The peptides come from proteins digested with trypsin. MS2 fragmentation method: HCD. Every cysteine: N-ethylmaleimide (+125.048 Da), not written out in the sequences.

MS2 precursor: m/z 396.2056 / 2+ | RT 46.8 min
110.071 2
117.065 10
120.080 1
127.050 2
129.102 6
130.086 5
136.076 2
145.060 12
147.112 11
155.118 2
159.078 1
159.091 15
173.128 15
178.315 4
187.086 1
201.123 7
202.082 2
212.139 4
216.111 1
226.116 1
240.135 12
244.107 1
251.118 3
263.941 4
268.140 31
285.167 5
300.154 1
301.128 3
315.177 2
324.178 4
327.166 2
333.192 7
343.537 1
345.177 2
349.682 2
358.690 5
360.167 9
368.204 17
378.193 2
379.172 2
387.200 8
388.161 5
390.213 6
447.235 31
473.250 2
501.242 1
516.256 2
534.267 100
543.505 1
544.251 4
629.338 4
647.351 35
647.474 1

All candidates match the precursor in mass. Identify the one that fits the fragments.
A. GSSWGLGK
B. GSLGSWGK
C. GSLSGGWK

Chosen: C (GSLSGGWK). b and y ions matched: 4 for A, 6 for B and 9 for C.

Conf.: 0.99
Fragment assignments: 147.112 -> y1; 333.192 -> y2; 390.213 -> y3; 447.235 -> y4; 534.267 -> y5; 647.351 -> y6; 324.178 -> y6++; 145.060 -> b2; 345.177 -> b4; 129.102 -> y1-H2O; 130.086 -> y1-NH3; 516.256 -> y5-H2O; 629.338 -> y6-H2O; 315.177 -> y6-H2O++; 358.690 -> y7-H2O++; 127.050 -> b2-H2O; 240.135 -> b3-H2O; 327.166 -> b4-H2O; 117.065 -> a2; 387.200 -> precursor-H2O++; 173.128 -> int. SL-CO; 201.123 -> int. SL; 202.082 -> int. SGG; 216.111 -> int. GW-CO; 244.107 -> int. GW; 301.128 -> int. GGW; 388.161 -> int. SGGW; 159.091 -> imm(W)